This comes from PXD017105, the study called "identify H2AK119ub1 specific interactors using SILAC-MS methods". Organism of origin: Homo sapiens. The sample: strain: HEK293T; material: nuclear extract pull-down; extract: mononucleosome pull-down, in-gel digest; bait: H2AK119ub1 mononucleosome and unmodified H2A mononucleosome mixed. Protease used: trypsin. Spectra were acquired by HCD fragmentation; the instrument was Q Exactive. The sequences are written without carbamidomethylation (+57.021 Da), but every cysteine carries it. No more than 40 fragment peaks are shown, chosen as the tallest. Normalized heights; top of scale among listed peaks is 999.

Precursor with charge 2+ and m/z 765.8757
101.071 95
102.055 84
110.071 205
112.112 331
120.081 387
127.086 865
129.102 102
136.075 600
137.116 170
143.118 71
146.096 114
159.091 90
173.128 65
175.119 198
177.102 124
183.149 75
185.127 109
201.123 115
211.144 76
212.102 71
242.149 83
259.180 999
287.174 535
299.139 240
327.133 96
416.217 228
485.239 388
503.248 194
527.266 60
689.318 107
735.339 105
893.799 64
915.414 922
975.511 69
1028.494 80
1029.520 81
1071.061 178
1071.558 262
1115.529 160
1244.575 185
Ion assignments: 175.119 y1, 689.318 y5, 915.414 y7, 1028.494 y8, 1115.529 y9, 1244.575 y10, 287.174 b2, 416.217 b3, 503.248 b4, 485.239 b4-H2O, 146.096 a1, 259.180 a2, 173.128 int(SL-CO), 183.149 int(LP-CO), 201.123 int(SL), 211.144 int(LP), 101.071 immonium Q, 102.055 immonium E, 120.081 immonium F
Candidate sequences:
#1 [Delta:H(2)C(2)]-FLESLPEEEQQR (85%)
Theoretical neutral mass: 1529.7362 Da
Precursor error: +0.4 ppm
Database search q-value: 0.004
Protein: Nucleolar transcription factor 1 (UBTF, P17480)
Taxon: Homo sapiens
Precursor neutral mass: 1529.737 Da